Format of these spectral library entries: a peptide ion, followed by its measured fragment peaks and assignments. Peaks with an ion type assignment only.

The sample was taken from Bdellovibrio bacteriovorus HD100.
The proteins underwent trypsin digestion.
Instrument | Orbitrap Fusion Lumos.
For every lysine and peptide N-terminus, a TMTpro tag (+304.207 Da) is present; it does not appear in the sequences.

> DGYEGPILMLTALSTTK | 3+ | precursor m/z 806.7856
(245.132, 95) <LM internal>, (286.175, 61) <LTA internal>, (328.168, 218) <MLT-H2O internal>,
(346.177, 75) <MLT internal>, (451.319, 628) <y1>, (552.366, 519) <y2>,
(640.326, 187) <b3>, (653.414, 497) <y3>, (740.447, 668) <y4>,
(769.368, 348) <b4>, (826.388, 914) <b5>, (853.528, 397) <y5>,
(924.569, 103) <y6>, (1008.529, 83) <a7>, (1025.617, 163) <y7>,
(1036.525, 999) <b7>, (1149.608, 475) <b8>
ID confidence: confident, 99%

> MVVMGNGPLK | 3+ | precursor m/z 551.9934
(305.214, 177) <whole tag>, (331.232, 170) <y3^2>, (408.258, 50) <a1>,
(436.254, 234) <b1>, (451.319, 999) <y1>, (507.329, 33) <a2>,
(535.322, 535) <b2>, (564.402, 287) <y2>, (606.396, 56) <a3>,
(634.390, 605) <b3>, (661.454, 137) <y3>, (718.476, 66) <y4>,
(765.429, 201) <b4>, (822.455, 81) <b5>, (872.515, 31) <y6-NH3>,
(936.497, 37) <b6>, (993.515, 57) <b7>, (1003.553, 24) <y7-NH3>
ID confidence: confident, 99%

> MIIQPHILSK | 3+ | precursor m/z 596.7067
(305.213, 496) <whole tag>, (436.255, 217) <b1>, (451.320, 999) <y1>,
(538.351, 396) <y2>, (651.437, 462) <y3>, (662.420, 456) <b3>,
(764.520, 197) <y4>, (790.482, 771) <b4>, (998.631, 124) <y6>,
(1024.594, 79) <b6>
ID confidence: confident, 99%

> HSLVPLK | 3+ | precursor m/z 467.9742
(183.149, 228) <PL-CO internal>, (211.144, 71) <PL internal>, (221.641, 269) <b1^2>,
(256.151, 424) <b2-H2O^2>, (265.156, 734) <b2^2>, (305.215, 182) <whole tag>,
(312.693, 228) <b3-H2O^2>, (321.698, 299) <b3^2>, (331.232, 343) <y3^2>,
(371.233, 76) <b4^2>, (414.279, 116) <a1>, (442.274, 378) <b1>,
(451.320, 999) <y1>, (501.312, 64) <a2>, (511.295, 333) <b2-H2O>,
(529.306, 651) <b2>, (564.404, 561) <y2>, (614.394, 132) <a3>,
(624.378, 174) <b3-H2O>, (642.389, 442) <b3>, (661.457, 838) <y3>,
(713.462, 87) <a4>, (741.459, 164) <b4>, (760.525, 38) <y4>
ID confidence: confident, 99%

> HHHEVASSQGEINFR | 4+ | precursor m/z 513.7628
(175.119, 446) <y1>, (305.161, 130) <y2-NH3>, (305.215, 90) <whole tag>,
(322.188, 104) <y2>, (358.699, 392) <b3^2>, (419.203, 168) <y3-NH3>,
(423.221, 999) <b4^2>, (436.230, 469) <y3>, (442.273, 210) <b1>,
(472.754, 625) <b5^2>, (508.271, 403) <b6^2>, (542.785, 391) <b7-H2O^2>,
(549.313, 564) <y4>, (579.333, 390) <b2>, (678.356, 119) <y5>,
(735.376, 414) <y6>
ID confidence: confident, 99%